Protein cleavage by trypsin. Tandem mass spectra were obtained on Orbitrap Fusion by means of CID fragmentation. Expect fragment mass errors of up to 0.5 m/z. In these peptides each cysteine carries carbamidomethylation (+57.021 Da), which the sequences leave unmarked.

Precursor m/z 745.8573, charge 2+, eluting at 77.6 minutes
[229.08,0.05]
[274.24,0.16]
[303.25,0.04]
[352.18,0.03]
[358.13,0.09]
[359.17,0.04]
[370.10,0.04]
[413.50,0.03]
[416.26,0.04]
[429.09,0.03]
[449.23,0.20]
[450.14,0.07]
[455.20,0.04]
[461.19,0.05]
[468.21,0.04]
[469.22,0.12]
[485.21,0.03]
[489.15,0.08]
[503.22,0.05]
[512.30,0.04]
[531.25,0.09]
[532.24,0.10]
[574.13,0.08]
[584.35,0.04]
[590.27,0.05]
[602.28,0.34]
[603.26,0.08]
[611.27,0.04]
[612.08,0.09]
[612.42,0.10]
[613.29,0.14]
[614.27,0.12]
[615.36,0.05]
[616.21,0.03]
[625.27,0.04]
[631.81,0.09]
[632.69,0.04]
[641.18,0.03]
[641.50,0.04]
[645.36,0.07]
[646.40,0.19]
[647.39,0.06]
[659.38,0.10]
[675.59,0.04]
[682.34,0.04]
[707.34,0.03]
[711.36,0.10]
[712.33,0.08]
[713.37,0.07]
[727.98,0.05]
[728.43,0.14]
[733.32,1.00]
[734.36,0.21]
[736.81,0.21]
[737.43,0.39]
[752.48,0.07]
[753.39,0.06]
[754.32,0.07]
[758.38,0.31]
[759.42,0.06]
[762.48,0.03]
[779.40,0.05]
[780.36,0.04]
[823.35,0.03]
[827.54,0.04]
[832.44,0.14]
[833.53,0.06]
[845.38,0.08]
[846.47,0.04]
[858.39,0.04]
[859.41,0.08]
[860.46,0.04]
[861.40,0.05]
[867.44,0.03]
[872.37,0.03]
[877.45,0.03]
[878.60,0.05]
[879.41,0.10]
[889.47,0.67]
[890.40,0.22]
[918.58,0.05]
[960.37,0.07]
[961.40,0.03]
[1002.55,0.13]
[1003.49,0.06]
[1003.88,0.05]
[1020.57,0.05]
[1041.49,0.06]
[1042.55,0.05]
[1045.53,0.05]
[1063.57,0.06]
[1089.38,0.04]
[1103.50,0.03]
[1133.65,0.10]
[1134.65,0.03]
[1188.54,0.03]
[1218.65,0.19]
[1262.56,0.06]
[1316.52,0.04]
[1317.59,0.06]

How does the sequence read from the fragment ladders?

The precursor ion at m/z 745.8573 carries charge 2+, so its neutral mass is 1489.700 Da.

Reading the y ions from the C-terminus, with water plus a proton (19.018) as the start:
y2 303.25: +284.23 = a gap that fits F + H, or H + M(+15.99), or K/Q + R (order open)
y3 416.26: +113.01 = L/I
y4 531.25: +114.99 = D
y5 646.40: +115.15 = D
y6 733.32: +86.92 = S
y7 832.44: +99.12 = V
y8 889.47: +57.03 = G
y9 1002.55: +113.08 = L/I
y10 1133.65: +131.10 = M
y11 1262.56: +128.91 = E
Step from the final y ion to the whole peptide (MH+): 228.15 = a gap that fits D + L/I, or E + V, or M + P, or N + N (order open)

Beginning at a proton (1.007), read the b ions from the N-terminus:
b2 229.08: +228.07 = a gap that fits D + L/I, or E + V, or M + P, or N + N (order open)
b3 358.13: +129.05 = E
b4 489.15: +131.02 = M
b5 602.28: +113.13 = L/I
b6 659.38: +57.10 = G
b7 758.38: +99.00 = V
b8 845.38: +87.00 = S
b9 960.37: +114.99 = D
b11 1188.54: +228.17 = a gap that fits D + L/I, or E + V, or M + P, or N + N (order open)
From the end of the b ladder to the whole peptide (MH+, less water): 284.16 = a gap that fits F + H, or H + M(+15.99), or K/Q + R (order open)

Sequence with mass gaps: [228.07 Da]EMLGVSDDL[284.23 Da]. I and L are not distinguished.

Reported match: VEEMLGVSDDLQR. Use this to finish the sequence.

Gap 228.07 -> VE (228.111)
Gap 284.23 -> QR (284.160)
Whole peptide: calculated 1489.708 Da, measured 1489.700.

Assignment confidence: almost certain, 99%
Peak assignments: 303.25 = y2 | 416.26 = y3 | 531.25 = y4 | 646.40 = y5 | 733.32 = y6 | 832.44 = y7 | 889.47 = y8 | 1002.55 = y9 | 1133.65 = y10 | 1262.56 = y11 | 631.81 = y11^2 | 229.08 = b2 | 358.13 = b3 | 489.15 = b4 | 602.28 = b5 | 659.38 = b6 | 758.38 = b7 | 845.38 = b8 | 960.37 = b9 | 1188.54 = b11 | 584.35 = b5-H2O | 461.19 = a4 | 736.81 = parent-H2O^2 | 603.26 = b5 13C | 647.39 = y5 13C | 734.36 = y6 13C | 759.42 = b7 13C | 833.53 = y7 13C | 846.47 = b8 13C | 890.40 = y8 13C | 961.40 = b9 13C | 1003.49 = y9 13C | 1134.65 = y10 13C